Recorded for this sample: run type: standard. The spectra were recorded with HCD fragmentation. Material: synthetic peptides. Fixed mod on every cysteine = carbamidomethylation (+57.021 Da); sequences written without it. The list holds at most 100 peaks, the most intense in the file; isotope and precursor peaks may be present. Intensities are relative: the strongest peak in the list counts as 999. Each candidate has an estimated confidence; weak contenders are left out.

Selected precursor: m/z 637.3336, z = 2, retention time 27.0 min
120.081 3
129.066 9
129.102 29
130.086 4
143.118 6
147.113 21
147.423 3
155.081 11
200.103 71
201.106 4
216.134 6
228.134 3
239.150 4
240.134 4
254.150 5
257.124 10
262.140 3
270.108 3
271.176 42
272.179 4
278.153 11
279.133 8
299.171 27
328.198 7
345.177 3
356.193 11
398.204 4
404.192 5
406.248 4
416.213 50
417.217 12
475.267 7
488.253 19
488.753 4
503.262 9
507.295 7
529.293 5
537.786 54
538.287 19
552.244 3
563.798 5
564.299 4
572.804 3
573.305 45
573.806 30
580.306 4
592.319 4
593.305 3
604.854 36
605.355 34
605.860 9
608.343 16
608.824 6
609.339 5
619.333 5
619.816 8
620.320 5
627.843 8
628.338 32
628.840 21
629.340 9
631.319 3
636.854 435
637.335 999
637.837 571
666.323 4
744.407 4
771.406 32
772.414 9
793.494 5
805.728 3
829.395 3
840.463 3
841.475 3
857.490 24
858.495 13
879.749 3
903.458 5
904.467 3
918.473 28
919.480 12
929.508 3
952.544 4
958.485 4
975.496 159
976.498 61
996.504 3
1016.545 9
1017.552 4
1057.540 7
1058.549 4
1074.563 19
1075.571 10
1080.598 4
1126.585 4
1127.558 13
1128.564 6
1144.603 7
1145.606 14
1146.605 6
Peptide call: GAAVGFYTTKMK (confidence 0.99)
Formula: C58H92N14O16S; Theoretical neutral mass: 1272.6536 Da; Mass error: -0.8 ppm; Intensity explained: 73%; Cleavages seen: 11 of 11; Precursor neutral mass: 1272.653 Da; Order not fixed by the main ion series: none
Peaks accounted for:
Imm-F 120.081
b2 129.066
y1-H2O 129.102
y1-NH3 130.086
y1 147.113
b3 200.103
b3 M+1 201.106
AVG internal 228.134
a4 271.176
a4 M+1 272.179
y2 278.153
b4 299.171
a5 328.198
b5 356.193
y3 406.248
a6 475.267
y8++ 488.253
y8++ M+1 488.753
b6 503.262
y4 507.295
y9++ 537.786
y9++ M+1 538.287
y10++ 573.305
y10++ M+1 573.806
y5 608.343
y11++ 608.824
p++ 637.335
p++ M+1 637.837
b7 666.323
y6 771.406
y6 M+1 772.414
y7 918.473
y7 M+1 919.480
y8 975.496
y8 M+1 976.498
y9-NH3 1057.540
y9-NH3 M+1 1058.549
y9 1074.563
y9 M+1 1075.571
b11 1127.558
b11 M+1 1128.564
y10 1145.606
y10 M+1 1146.605